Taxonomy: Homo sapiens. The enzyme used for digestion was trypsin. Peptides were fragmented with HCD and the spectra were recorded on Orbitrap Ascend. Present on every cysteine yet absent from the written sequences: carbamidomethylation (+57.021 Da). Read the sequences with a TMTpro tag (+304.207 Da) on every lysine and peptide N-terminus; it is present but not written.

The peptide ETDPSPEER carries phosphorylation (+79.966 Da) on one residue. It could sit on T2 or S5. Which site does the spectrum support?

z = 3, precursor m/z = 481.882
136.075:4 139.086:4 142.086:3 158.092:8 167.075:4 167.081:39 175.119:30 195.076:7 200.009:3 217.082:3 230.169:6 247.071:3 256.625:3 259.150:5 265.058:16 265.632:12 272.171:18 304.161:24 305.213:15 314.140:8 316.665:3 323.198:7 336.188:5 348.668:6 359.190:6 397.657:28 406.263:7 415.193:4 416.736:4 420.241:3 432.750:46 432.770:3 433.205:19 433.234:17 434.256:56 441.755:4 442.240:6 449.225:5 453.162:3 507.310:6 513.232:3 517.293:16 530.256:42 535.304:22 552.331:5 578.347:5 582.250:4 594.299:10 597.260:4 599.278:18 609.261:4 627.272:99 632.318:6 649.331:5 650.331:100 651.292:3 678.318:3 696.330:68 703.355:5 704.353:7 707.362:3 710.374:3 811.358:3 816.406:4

On the basis of y6²⁺ at 397.657, b2 at 535.304 and b3 at 650.331, the site that fits is S5, not T2. Localized to S5: ETDPS[Phospho]PEER.

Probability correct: 99%
Fragment ions: y1 = 175.119 | y2 = 304.161 | y3 = 433.205 | y4 = 530.256 | y4²⁺ = 265.632 | y6²⁺ = 397.657 | b1 = 434.256 | b2 = 535.304 | b3 = 650.331 | y1-NH3 = 158.092 | y3-H2O = 415.193 | y4-NH3 = 513.232 | y4-H2O²⁺ = 256.625 | y5-H3PO4 = 599.278 | y6-H3PO4 = 696.330 | y6-H3PO4²⁺ = 348.668 | y7-H3PO4 = 811.358 | b2-H2O = 517.293 | b3-H2O = 632.318 | b5-H3PO4 = 816.406 | a1 = 406.263 | a2 = 507.310 | prec-H3PO4³⁺ = 449.225 | internal TD = 217.082 | internal PS[Phospho] = 265.058 | intact tag = 305.213